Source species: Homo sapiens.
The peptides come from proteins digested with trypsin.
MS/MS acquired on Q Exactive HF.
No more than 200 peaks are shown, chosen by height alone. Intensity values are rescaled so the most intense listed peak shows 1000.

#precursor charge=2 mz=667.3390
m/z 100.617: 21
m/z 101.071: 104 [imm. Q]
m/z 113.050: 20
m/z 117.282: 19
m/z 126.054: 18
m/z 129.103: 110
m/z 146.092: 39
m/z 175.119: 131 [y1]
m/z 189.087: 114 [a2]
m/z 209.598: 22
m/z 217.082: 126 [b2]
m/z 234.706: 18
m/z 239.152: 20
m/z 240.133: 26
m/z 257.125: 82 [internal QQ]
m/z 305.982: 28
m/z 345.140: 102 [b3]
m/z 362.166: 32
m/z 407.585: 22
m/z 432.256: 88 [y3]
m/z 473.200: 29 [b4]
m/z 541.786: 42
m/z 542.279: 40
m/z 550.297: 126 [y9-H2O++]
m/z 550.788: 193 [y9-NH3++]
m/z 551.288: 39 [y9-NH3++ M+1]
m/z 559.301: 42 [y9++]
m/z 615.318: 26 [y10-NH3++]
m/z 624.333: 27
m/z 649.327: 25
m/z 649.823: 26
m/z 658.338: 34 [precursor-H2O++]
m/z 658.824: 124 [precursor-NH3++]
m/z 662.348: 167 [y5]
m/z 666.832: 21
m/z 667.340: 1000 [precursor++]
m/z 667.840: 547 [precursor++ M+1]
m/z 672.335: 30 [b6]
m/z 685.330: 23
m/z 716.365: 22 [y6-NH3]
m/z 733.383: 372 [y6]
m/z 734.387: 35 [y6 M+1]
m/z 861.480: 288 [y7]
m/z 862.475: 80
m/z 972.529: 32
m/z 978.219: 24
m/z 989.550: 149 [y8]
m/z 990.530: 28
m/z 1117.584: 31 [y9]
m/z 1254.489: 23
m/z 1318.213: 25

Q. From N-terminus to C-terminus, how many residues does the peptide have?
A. A total of 11 residues.

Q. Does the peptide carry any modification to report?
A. No, none to report.

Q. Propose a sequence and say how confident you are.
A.
* SEQQKATEKER, 0.99